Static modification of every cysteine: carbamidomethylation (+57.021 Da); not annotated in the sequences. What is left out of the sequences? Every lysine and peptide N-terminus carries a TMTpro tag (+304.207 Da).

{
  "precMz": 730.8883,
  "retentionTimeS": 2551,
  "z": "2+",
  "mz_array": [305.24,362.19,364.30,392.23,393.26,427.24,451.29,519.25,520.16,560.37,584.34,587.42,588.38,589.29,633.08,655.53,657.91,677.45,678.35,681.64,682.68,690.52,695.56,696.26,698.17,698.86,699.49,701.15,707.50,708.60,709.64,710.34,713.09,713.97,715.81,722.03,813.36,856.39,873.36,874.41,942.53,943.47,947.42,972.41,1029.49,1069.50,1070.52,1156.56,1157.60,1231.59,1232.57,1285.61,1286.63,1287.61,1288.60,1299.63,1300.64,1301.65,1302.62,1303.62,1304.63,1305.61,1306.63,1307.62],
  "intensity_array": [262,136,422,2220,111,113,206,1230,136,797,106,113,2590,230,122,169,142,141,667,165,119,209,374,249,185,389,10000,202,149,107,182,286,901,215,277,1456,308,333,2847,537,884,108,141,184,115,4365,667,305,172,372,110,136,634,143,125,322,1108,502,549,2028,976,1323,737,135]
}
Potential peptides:
#1 SPVPQESQER: high, 99%
Modified residues: only the fixed ones; Share of listed intensity explained: 44%; Cleavages seen: 5 of 9; From protein: Zinc finger protein with KRAB and SCAN domains 8 (ZKSCAN8, Q15776); Residues: 177-186; Stretches of unproven order: P2-V3, P4-Q5, S7-E9
Annotation: 519.25 y4; 873.36 y7; 1069.50 y9; 392.23 b1; 588.38 b3; 813.36 b5; 942.53 b6; 1286.63 b9; 856.39 y7-NH3; 364.30 a1; 560.37 a3; 722.03 parent-H2O²⁺; 393.26 b1+i; 520.16 y4+i; 589.29 b3+i; 874.41 y7+i; 943.47 b6+i; 1070.52 y9+i; 1287.61 b9+i

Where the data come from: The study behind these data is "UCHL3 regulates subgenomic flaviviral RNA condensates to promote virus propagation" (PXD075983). Sampled organism(s): Homo sapiens. The study asks which host proteins associate with Zika virus subgenomic flaviviral RNA (sfRNA) during infection. HEK293 cells expressing a BoxB-tagged sfRNA or a control RNA motif together with the BASU biotin ligase were infected with Zika virus or mock-infected, and biotinylated proteins were captured on streptavidin and quantified by isobaric-labelled LC-MS/MS. The sample: strain: HEK293; material: streptavidin pulldown of cell lysate; extract: biotinylated proteins (BASU proximity labelling, streptavidin enrichment); mixed conditions: ZIKV sfRNA-BoxB or control RNA motif, Zika virus or mock infection. Protein digestion was performed with trypsin. The measurements used Q Exactive HF as the mass spectrometer and CID for fragmentation. Fragment masses are of low resolution, good to about 0.5 m/z.